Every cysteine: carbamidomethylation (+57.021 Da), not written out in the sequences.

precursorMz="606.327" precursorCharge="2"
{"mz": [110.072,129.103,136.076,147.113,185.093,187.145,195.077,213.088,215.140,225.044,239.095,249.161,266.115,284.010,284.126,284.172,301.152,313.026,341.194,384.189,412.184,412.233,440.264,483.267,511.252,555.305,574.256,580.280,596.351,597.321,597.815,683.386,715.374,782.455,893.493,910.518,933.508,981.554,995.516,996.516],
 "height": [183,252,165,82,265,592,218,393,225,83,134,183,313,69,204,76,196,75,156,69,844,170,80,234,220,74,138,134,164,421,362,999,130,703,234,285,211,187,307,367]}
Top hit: [Acetyl]-TSAQVSLAAGHK (confident, 99%)
Modified residues: acetylation on the N-terminus; Formula: C51H86N16O18; Monoisotopic mass: 1210.6306 Da; Cleavages seen: 10 of 11; From protein: von Willebrand factor A domain-containing protein 5A (VWA5A, O00534); Protein positions: 212-223; Neutral mass: 1210.639 Da; Order not shown by the fragments: T1-S2
Interpreted peaks: {"y1 +K": 147.113, "y2 +H": 284.172, "y3 +G": 341.194, "y4 +A": 412.233, "y5 +A": 483.267, "y6 +L": 596.351, "y7 +S": 683.386, "y8 +V": 782.455, "y9 +Q": 910.518, "y10 +A": 981.554, "y1-H2O": 129.103, "y9-NH3": 893.493, "b2-H2O": 213.088, "b3-H2O": 284.126, "b4-H2O": 412.184, "b5-H2O": 511.252, "precursor-H2O(2+)": 597.321, "precursor-NH3(2+)": 597.815, "immonium H": 110.072}

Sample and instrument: This one is from Homo sapiens. Digestion was done with trypsin. Tandem mass spectra were obtained by HCD.